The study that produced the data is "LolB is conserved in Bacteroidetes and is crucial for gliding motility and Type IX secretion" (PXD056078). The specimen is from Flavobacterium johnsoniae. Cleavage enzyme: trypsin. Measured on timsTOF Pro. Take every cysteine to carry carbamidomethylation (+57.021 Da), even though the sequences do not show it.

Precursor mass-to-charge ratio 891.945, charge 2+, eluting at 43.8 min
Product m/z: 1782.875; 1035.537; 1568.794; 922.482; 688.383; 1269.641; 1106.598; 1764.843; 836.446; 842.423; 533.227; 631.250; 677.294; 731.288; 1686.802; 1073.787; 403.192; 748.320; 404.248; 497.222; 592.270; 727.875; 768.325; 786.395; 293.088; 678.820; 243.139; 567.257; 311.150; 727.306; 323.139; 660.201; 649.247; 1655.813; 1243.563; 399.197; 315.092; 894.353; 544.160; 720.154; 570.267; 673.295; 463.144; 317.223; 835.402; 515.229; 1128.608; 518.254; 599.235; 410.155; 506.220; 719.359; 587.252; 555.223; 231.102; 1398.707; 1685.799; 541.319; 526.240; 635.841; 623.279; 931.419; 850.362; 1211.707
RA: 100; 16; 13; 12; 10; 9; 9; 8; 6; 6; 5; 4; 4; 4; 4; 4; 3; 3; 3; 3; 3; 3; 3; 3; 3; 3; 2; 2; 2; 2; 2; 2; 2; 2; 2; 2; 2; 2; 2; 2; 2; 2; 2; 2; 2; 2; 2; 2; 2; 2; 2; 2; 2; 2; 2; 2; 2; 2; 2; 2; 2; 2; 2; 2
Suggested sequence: VDNGQYALSFFHSIGK
Match probability: 99%
PTMs: none; Molecular formula: C82H119N21O24; Matched intensity: 26%; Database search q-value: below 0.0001; Protein's organism: Flavobacterium johnsoniae
What each peak is: 317.223 is y3, 404.248 is y4, 541.319 is y5, 677.294 is b6, 688.383 is y6, 719.359 is y13-NH3++, 727.875 is y13++, 731.288 is b7-NH3, 748.320 is b7, 842.423 is y15++, 922.482 is y8, 931.419 is b9-NH3, 1106.598 is y10, 1269.641 is y11, 1568.794 is y14